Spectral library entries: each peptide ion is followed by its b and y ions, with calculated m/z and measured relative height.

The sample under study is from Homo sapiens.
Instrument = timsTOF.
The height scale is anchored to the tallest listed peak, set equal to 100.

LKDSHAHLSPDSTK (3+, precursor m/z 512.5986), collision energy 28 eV
<pre>
274.1397 85 <y5(2+)>;
395.2037 88 <b7(2+)>;
444.2453 57 <b4>;
547.2722 53 <y5>;
590.2913 83 <y11(2+)>;
601.3016 84 <b11(2+)>;
634.3043 41 <y6>;
644.8177 93 <b12(2+)>;
647.8047 100 <y12(2+)>;
711.8522 50 <y13(2+)>;
747.3883 40 <y7>;
789.4002 33 <b7>;
884.4472 47 <y8>;
902.4843 93 <b8>
</pre>

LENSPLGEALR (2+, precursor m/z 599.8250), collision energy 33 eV
<pre>
243.1339 35 <b2>;
288.2030 17 <y2>;
357.1768 67 <b3>;
359.2401 10 <y3>;
444.2089 20 <b4>;
488.2827 24 <y4>;
545.3042 68 <y5>;
658.3882 14 <y6>;
711.3672 11 <b7>;
755.4410 100 <y7>;
840.4098 9 <b8>;
842.4730 98 <y8>;
911.4469 10 <b9>;
956.5160 50 <y9>;
1024.5310 7 <b10>;
1085.5586 11 <y10>
</pre>

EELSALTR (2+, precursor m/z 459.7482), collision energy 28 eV
<pre>
259.0925 8 <b2>;
276.1666 10 <y2>;
372.1765 10 <b3>;
389.2507 12 <y3>;
459.2086 5 <b4>;
460.2878 7 <y4>;
547.3198 100 <y5>;
660.4039 17 <y6>;
789.4465 12 <y7>
</pre>

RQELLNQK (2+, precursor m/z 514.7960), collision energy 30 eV
<pre>
285.1670 50 <b2>;
389.2143 37 <y3>;
414.2096 39 <b3>;
502.2984 20 <y4>;
527.2936 75 <b4>;
615.3824 46 <y5>;
640.3777 100 <b5>;
744.4250 82 <y6>;
754.4206 87 <b6>;
872.4836 35 <y7>;
882.4792 67 <b7>
</pre>

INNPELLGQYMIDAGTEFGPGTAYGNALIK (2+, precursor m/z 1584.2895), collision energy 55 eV
<pre>
568.2725 100 <b5>;
615.3824 73 <y6>;
778.4457 45 <y7>;
794.4407 47 <b7>;
1142.5841 55 <b10>;
1386.7086 35 <b12>;
1666.8435 33 <y17>
</pre>

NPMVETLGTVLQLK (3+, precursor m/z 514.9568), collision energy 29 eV
<pre>
501.3395 38 <y4>;
571.2545 87 <b5>;
600.4079 65 <y5>;
672.3021 100 <b6>;
758.4771 43 <y7>;
785.3862 87 <b7>;
943.4553 60 <b9>
</pre>

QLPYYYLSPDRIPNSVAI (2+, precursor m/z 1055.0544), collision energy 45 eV
<pre>
203.1390 40 <y2>;
242.1499 11 <b2>;
302.2074 23 <y3>;
339.2027 10 <b3>;
502.2660 18 <b4>;
503.2824 21 <y5>;
600.3351 100 <y6>;
665.3293 17 <b5>;
713.4192 23 <y7>;
828.3926 29 <b6>;
869.5203 11 <y8>;
941.4767 15 <b7>;
984.5472 16 <y9>;
1028.5088 15 <b8>;
1081.6000 42 <y10>;
1125.5615 22 <b9>;
1168.6321 40 <y11>;
1281.7162 11 <y12>;
1396.6896 9 <b11>;
1444.7794 13 <y13>;
1509.7737 15 <b12>;
1606.8264 26 <b13>;
1607.8428 13 <y14>
</pre>

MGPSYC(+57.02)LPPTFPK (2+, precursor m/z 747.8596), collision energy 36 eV
<pre>
244.1656 80 <y2>;
286.1220 100 <b3>;
391.2340 50 <y3>;
536.2173 26 <b5>;
589.3344 57 <y5>;
686.3872 86 <y6>;
799.4713 26 <y7>;
809.3320 30 <b7>;
959.5019 33 <y8>;
1122.5652 22 <y9>;
1209.5973 34 <y10>
</pre>

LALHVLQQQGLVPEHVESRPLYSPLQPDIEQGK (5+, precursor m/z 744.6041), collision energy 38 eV
<pre>
204.1343 60 <y2>;
388.2449 61 <b7(2+)>;
393.7032 77 <y7(2+)>;
435.2714 35 <b4>;
452.2742 100 <b8(2+)>;
461.2354 41 <y4>;
534.3398 61 <b5>;
544.8142 31 <b10(2+)>;
562.8010 56 <y10(2+)>;
574.3195 22 <y5>;
606.3170 46 <y11(2+)>;
647.4239 41 <b6>;
689.3464 39 <y6>;
744.3907 14 <y13(2+)>;
775.4825 32 <b7>;
786.3992 92 <y7>;
832.4676 12 <b15(2+)>;
870.9676 30 <y15(2+)>;
882.0018 46 <b16(2+)>;
903.5411 71 <b8>;
914.4578 22 <y8>;
914.4836 58 <y16(2+)>;
979.0049 34 <y17(2+)>;
1027.5419 17 <y9>;
1028.5391 28 <y18(2+)>;
1031.5996 15 <b9>;
1088.6211 18 <b10>;
1097.0686 11 <y19(2+)>;
1124.5946 19 <y10>;
1161.5898 39 <y20(2+)>;
1201.7052 23 <b11>;
1210.1162 28 <y21(2+)>;
1211.6266 38 <y11>;
1254.6897 33 <b22(2+)>;
1259.6505 33 <y22(2+)>;
1403.2742 36 <b25(2+)>;
1584.8268 15 <y14>
</pre>

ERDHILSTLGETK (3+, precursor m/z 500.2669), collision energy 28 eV
<pre>
248.1605 100 <y2>;
269.6221 60 <b4(2+)>;
326.1641 59 <b5(2+)>;
377.2031 60 <y3>;
382.7061 77 <b6(2+)>;
401.1779 25 <b3>;
426.2221 59 <b7(2+)>;
434.2245 34 <y4>;
476.7460 62 <b8(2+)>;
481.2819 49 <y9(2+)>;
538.2368 98 <b4>;
547.3086 31 <y5>;
607.3248 27 <y11(2+)>;
626.3200 53 <b11(2+)>;
648.3563 43 <y6>;
651.3209 71 <b5>;
735.3883 61 <y7>;
764.4050 23 <b6>;
848.4724 55 <y8>;
851.4370 27 <b7>;
961.5565 47 <y9>;
1065.5687 17 <b9>
</pre>

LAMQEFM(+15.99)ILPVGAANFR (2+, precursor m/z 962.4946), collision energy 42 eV
<pre>
322.1874 84 <y2>;
635.3260 35 <y6>;
720.3385 36 <b6>;
831.4471 37 <y8>;
867.3739 56 <b7>;
944.5312 100 <y9>;
980.4580 37 <b8>;
1057.6152 25 <y10>;
1204.6506 51 <y11>
</pre>

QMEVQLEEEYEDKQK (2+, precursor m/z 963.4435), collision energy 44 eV
<pre>
275.1714 71 <y2>;
389.1489 100 <b3>;
403.2664 43 <y3>;
488.2173 43 <b4>;
518.2933 76 <y4>;
616.2759 65 <b5>;
729.3600 61 <b6>;
810.3992 84 <y6>;
939.4418 31 <y7>;
1068.4844 49 <y8>;
1116.4878 45 <b9>;
1197.5270 42 <y9>;
1310.6111 32 <y10>;
1438.6697 79 <y11>;
1666.7806 38 <y13>
</pre>

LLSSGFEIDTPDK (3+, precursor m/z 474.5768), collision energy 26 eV
<pre>
227.1754 55 <b2>;
460.2402 80 <y4>;
511.2455 75 <y9(2+)>;
598.2775 44 <y11(2+)>;
654.8195 100 <y12(2+)>;
734.3719 68 <b7>;
1021.4836 30 <y9>;
1195.5477 37 <y11>
</pre>